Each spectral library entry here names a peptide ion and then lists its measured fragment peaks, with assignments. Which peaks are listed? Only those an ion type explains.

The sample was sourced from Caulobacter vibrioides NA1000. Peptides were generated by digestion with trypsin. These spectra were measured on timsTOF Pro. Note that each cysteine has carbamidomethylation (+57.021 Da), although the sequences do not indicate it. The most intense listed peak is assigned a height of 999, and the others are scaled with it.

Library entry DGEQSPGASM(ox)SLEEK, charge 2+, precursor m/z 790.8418
302.097	325	b3
430.149	108	b4
489.192	129	a5
499.171	256	b5-H2O
501.253	72	y4-NH3
517.185	306	b5
532.748	85	y10++
576.269	109	y11++
631.790	88	y12-NH3++
752.351	74	y6
839.387	391	y7
910.430	86	y8
967.442	254	y9
1046.469	87	y10-H2O
1064.493	999	y10
1151.531	146	y11
Reliability: 99%